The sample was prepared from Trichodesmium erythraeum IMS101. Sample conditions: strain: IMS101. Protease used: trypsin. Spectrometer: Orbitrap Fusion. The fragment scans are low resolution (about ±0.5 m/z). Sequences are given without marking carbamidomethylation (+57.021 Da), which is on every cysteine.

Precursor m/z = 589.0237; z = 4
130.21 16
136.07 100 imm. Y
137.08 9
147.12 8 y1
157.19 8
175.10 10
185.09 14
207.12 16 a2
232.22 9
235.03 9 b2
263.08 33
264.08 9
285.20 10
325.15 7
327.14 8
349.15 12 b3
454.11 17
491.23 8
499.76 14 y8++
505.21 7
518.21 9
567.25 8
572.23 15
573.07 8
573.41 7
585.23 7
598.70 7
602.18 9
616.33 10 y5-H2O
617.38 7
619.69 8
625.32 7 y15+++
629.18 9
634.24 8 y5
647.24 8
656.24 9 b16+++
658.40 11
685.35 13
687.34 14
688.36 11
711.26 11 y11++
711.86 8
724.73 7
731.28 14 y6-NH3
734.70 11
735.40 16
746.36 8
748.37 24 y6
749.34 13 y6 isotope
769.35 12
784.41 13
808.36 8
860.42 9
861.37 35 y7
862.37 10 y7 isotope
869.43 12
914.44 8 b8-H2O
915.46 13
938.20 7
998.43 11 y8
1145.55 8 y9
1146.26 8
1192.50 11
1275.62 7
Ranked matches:
1. YANMHSDIFEFHLNMDQIK, 99%
Chemical formula: C105H153N27O31S2
Calculated mass: 2352.0667 Da
Share of listed intensity explained: 41%
Order not shown by the fragments: Y1-A2, H5-I8, F9-E10, M15-D16, Q17-I18